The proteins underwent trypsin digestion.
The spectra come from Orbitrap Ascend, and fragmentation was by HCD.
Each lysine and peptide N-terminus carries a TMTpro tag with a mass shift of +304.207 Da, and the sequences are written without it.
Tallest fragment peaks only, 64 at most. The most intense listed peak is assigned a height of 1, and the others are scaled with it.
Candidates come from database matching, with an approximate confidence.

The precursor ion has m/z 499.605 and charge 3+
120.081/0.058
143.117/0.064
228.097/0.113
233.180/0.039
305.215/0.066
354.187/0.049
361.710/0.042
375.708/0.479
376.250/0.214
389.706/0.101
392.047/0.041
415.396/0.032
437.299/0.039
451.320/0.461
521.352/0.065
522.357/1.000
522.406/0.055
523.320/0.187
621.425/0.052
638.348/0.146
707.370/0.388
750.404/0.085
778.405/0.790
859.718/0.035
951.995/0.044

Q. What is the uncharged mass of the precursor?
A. The expression (m/z − 1.00728) × 3 evaluates to 1495.793 Da.

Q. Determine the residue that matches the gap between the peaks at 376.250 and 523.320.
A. The peaks are 147.070 apart, matching phenylalanine (F) with residue mass 147.068.

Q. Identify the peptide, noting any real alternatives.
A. AFDS(ph)AVAK 0.99

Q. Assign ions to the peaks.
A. [(120.081, "immonium F"), (305.215, "whole tag"), (376.250, "b1"), (451.320, "y1"), (522.357, "y2"), (523.320, "b2"), (621.425, "y3"), (638.348, "b3"), (707.370, "b4-H3PO4"), (778.405, "b5-H3PO4")]

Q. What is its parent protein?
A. MICOS complex subunit MIC60 (IMMT, Q16891), residues 444 to 451.